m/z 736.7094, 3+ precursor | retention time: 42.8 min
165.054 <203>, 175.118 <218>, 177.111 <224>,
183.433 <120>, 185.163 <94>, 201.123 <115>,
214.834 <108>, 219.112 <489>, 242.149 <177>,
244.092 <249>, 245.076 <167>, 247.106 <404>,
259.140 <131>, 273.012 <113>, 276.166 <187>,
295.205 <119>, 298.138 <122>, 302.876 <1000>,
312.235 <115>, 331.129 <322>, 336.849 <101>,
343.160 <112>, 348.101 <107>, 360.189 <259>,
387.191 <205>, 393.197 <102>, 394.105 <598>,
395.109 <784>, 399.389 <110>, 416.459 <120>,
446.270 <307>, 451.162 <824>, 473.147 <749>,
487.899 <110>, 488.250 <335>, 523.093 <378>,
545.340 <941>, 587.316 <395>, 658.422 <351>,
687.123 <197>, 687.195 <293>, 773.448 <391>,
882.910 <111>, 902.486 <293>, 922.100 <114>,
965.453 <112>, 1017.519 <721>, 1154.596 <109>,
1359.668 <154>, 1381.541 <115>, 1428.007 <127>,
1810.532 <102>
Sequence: (ac)-GFIQVYVDQVDEDIVAVTR (prob. 85%); or another sequence or form (prob. 15%)
Elemental formula: C99H154N24O33
Share of listed intensity explained: 39%
Backbone bonds with an ion: 13 of 18
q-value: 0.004
Source protein: Glycogen debranching enzyme (Agl, F8VPN4)
Neutral mass: 2207.106 Da
Order taken from the database: G1-F2, Y6-V7, D8-V10, A16-V17
Annotated peaks:
175.118: y1
276.166: y2
446.270: y4
545.340: y5
658.422: y6
773.448: y7
902.486: y8
1017.519: y9
1359.668: y12
247.106: b2
360.189: b3
488.250: b4
587.316: b5
259.140: y2-NH3
219.112: a2
343.160: internal VDQ

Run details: Taxon: Mus musculus. The sample: genotype: wild type; treatment: anti-MCCA antibody pull-down. The digestion used trypsin. Peptides were fragmented with HCD and the spectra were recorded on Q Exactive.